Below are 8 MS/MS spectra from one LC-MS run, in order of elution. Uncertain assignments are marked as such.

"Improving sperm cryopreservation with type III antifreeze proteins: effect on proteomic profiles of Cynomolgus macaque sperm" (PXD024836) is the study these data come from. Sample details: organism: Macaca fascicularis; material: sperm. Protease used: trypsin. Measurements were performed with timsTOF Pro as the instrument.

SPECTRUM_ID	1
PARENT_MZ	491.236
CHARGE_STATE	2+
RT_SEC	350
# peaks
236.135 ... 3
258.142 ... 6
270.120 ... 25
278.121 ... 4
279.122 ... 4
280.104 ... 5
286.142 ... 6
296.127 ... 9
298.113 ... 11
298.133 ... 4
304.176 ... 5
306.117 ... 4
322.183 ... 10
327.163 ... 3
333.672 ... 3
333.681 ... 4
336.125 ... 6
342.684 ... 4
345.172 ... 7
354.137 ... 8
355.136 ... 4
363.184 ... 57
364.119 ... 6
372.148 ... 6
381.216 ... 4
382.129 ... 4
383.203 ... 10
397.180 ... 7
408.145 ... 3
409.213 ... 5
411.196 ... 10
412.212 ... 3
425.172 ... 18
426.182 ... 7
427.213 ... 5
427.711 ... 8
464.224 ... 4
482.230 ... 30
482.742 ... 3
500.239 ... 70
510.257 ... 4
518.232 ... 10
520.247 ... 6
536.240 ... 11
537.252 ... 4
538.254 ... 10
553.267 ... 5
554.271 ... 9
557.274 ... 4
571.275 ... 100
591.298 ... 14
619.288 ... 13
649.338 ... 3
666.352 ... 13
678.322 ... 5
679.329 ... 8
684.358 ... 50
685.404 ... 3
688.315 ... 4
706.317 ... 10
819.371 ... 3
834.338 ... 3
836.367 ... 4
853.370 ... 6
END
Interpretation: (pyro)-EWIAHSEK, 0.70; or anything else, 0.30
Fragment annotation: 258.142 = y2-H2O | 270.120 = a2 | 280.104 = b2-H2O | 286.142 = y5++ | 298.113 = b2 | 322.183 = internal-IAH | 333.681 = y6-H2O++ | 336.125 = internal-HSE-H2O | 342.684 = y6++ | 345.172 = y3-H2O | 354.137 = internal-HSE | 363.184 = y3 | 383.203 = a3 | 409.213 = internal-IAHS | 411.196 = b3 | 425.172 = internal-AHSE | 427.213 = y7-NH3++ | 464.224 = b4-H2O | 482.230 = b4 | 500.239 = y4 | 553.267 = y5-H2O | 571.275 = y5 | 591.298 = a5 | 619.288 = b5 | 666.352 = y6-H2O | 678.322 = a6 | 684.358 = y6 | 688.315 = b6-H2O | 706.317 = b6

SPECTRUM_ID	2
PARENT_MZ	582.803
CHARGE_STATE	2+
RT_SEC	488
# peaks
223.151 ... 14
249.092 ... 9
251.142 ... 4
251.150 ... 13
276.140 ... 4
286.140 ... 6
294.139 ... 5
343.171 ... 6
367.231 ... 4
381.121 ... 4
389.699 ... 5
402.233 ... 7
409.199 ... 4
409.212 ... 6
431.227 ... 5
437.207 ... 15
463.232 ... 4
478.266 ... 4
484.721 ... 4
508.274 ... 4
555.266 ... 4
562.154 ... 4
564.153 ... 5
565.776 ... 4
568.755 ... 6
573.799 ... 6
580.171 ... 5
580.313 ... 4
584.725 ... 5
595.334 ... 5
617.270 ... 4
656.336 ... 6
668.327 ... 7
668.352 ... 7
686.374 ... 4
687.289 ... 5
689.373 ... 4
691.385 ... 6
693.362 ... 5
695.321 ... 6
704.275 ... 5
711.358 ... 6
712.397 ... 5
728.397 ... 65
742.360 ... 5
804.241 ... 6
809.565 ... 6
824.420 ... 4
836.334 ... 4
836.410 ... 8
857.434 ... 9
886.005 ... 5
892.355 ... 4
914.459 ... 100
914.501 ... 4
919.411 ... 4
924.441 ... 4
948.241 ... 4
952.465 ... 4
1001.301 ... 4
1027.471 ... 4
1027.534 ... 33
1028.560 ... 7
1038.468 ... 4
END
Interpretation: HLGEPSLAGQR, 0.85; or anything else, 0.15
Fragment annotation: 223.151 = a2 | 251.150 = b2 | 343.171 = y3-NH3 | 409.212 = a4 | 431.227 = y4 | 437.207 = b4 | 573.799 = prec-H2O++ | 711.358 = y7-NH3 | 728.397 = y7 | 857.434 = y8 | 914.459 = y9 | 1027.534 = y10

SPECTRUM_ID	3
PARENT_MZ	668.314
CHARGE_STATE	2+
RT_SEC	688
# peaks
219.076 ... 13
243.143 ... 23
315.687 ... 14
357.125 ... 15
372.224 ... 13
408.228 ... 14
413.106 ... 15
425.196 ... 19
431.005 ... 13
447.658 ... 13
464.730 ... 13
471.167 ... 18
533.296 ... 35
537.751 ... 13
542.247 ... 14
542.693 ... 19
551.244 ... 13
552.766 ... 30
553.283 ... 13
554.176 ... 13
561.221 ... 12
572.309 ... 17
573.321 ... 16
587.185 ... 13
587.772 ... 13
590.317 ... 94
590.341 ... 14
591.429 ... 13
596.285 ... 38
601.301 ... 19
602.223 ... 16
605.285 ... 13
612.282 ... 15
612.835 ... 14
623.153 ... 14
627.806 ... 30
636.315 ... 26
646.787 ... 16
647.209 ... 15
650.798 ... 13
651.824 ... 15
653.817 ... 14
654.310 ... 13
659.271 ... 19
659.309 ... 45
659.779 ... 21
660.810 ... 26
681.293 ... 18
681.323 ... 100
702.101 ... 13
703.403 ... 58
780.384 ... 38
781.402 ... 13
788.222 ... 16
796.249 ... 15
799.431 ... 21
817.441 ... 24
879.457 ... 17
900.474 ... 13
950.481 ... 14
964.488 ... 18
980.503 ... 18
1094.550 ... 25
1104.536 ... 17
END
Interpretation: SGSGT(-h2o)M(ox)NLGGSLTR, 0.80; or SGS(-h2o)GTM(ox)NLGGSLTR, 0.05; or anything else, 0.15
Too few site-determining ions to place the modification firmly.
Fragment annotation (first sequence): 372.224 = y3-NH3 | 533.296 = y5 | 552.766 = y11++ | 572.309 = y6-H2O | 587.772 = y12-NH3++ | 590.317 = y6 | 596.285 = y12++ | 636.315 = prec-CH4SO++ | 659.309 = prec-H2O++ | 703.403 = y7 | 799.431 = y8-H2O | 817.441 = y8 | 900.474 = y9-CH4SO | 964.488 = y9 | 1104.536 = y11

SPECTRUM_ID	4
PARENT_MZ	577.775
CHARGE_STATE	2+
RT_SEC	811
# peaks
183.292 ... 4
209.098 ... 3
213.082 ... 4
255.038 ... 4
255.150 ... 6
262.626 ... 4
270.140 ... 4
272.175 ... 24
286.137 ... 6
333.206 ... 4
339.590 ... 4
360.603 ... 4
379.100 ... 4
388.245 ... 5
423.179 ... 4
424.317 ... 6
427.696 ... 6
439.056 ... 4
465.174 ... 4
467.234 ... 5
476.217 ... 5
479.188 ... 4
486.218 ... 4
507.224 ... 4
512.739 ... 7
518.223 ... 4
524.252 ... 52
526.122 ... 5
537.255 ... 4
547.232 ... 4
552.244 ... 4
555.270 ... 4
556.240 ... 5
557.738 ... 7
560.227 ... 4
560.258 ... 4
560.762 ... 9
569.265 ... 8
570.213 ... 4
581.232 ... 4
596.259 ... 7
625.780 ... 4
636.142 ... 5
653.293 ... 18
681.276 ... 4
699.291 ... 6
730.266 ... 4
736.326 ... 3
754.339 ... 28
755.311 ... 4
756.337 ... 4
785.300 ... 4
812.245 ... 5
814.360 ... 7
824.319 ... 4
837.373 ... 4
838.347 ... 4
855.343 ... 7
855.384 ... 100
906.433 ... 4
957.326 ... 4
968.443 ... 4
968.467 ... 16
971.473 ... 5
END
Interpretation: WITTEPHDR, 0.99
Fragment annotation: 262.626 = y4++ | 272.175 = a2 | 507.224 = y4-NH3 | 524.252 = y4 | 569.265 = prec-NH3++ | 653.293 = y5 | 736.326 = y6-H2O | 754.339 = y6 | 837.373 = y7-H2O | 855.384 = y7 | 968.467 = y8

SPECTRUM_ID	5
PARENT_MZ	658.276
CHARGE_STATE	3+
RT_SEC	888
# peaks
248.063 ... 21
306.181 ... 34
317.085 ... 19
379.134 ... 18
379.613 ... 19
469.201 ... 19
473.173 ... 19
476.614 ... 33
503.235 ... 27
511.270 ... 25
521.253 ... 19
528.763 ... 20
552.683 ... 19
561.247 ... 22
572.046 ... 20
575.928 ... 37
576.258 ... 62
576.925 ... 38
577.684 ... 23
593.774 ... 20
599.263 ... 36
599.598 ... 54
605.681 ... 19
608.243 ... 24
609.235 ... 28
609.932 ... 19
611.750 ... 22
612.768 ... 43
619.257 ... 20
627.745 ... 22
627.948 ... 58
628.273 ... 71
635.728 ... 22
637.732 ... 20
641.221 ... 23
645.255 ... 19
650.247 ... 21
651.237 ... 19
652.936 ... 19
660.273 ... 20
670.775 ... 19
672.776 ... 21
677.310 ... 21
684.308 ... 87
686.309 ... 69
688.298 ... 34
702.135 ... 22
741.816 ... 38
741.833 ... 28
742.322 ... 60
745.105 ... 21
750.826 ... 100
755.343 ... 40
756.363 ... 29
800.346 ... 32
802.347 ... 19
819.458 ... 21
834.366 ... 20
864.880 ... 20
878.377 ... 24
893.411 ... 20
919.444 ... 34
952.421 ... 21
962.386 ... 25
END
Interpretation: SC(cam)S(-h2o)GVEFSTSGHAYTDTGK, 0.25; or SC(cam)SGVE(-h2o)FSTSGHAYTDTGK, 0.10; or anything else, 0.65
Too few site-determining ions to place the modification firmly.
Fragment annotation (first sequence): 248.063 = b2 | 317.085 = b3 | 473.173 = b5 | 503.235 = y5-H2O | 521.253 = y5 | 612.768 = y12++ | 645.255 = b13++ | 684.308 = y6 | 686.309 = y13++ | 741.816 = y14-H2O++ | 742.322 = y14-H2O++ isotope | 750.826 = y14++ | 755.343 = y7 | 800.346 = y15++

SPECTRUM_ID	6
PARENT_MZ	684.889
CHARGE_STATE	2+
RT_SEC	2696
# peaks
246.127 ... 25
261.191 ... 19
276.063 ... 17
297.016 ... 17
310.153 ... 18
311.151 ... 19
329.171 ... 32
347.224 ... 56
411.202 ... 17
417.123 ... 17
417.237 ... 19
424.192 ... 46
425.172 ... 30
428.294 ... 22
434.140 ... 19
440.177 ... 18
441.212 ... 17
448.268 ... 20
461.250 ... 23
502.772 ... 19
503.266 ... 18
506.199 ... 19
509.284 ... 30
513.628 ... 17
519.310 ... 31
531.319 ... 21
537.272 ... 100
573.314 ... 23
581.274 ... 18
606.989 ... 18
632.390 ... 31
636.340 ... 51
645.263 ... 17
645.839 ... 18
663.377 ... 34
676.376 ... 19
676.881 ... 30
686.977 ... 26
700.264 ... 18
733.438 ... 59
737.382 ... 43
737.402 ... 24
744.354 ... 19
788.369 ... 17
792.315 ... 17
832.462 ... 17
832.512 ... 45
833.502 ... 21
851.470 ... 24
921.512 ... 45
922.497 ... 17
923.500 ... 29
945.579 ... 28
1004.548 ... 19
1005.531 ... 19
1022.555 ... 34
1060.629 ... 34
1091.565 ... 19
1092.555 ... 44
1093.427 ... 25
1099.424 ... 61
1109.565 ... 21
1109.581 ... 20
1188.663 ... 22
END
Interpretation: unassigned

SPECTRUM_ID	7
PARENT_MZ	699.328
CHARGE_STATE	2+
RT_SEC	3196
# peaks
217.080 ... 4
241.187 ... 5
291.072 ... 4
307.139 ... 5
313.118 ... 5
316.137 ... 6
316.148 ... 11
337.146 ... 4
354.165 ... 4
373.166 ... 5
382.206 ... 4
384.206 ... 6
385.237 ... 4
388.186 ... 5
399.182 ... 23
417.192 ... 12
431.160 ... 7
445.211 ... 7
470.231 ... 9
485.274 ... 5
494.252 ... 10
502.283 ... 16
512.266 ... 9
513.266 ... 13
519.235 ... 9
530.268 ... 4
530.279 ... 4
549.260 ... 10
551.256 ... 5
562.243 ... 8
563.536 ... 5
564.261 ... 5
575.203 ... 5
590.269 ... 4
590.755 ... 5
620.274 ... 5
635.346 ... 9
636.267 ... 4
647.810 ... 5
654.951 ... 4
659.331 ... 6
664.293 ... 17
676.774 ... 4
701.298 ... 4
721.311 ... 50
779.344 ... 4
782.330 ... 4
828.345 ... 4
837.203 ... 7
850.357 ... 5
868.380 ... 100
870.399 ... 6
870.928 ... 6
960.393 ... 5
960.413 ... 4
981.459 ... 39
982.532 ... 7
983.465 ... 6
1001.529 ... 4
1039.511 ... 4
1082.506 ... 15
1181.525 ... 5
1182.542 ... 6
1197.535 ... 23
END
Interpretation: TVN(deam)TIMENQYAL, 0.65; or anything else, 0.35
Fragment annotation: 217.080 = internal-N(deam)T | 316.148 = b3 | 399.182 = b4-H2O | 417.192 = b4 | 494.252 = y4 | 502.283 = a5 | 512.266 = b5-H2O | 530.279 = b5 | 850.357 = y7-H2O | 868.380 = y7 | 981.459 = y8 | 1082.506 = y9 | 1197.535 = y10

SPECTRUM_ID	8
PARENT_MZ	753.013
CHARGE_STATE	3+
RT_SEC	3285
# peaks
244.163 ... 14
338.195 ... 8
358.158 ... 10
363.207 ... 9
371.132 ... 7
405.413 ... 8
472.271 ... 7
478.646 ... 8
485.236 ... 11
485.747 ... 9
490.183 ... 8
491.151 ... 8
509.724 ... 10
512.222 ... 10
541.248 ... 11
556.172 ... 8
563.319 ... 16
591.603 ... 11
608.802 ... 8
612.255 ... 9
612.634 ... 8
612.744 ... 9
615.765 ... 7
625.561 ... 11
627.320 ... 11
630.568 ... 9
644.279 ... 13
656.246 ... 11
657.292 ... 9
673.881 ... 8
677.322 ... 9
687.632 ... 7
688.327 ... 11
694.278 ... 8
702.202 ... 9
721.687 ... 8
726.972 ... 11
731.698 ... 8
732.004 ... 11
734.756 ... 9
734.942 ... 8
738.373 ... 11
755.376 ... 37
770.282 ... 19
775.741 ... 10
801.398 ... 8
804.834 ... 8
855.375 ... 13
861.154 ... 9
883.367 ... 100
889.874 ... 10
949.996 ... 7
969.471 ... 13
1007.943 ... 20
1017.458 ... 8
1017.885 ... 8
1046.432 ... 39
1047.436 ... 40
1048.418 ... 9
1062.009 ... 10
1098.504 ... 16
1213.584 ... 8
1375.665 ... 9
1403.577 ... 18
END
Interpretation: C(pyrocam)VFEHNIYLEDVQM(ox)VHPK, 0.70; or anything else, 0.30
Fragment annotation: 244.163 = y2 | 358.158 = internal-LED | 363.207 = y3-H2O | 485.236 = y8++ | 512.222 = internal-QM(ox)VH | 541.248 = y9-NH3++ | 563.319 = y5-CH4SO | 627.320 = y5 | 656.246 = b5 | 755.376 = y6 | 770.282 = b6 | 801.398 = y13++ | 855.375 = a7 | 883.367 = b7 | 969.471 = y8 | 1046.432 = b8 | 1047.436 = b17-NH3++ | 1098.504 = y9 | 1403.577 = b11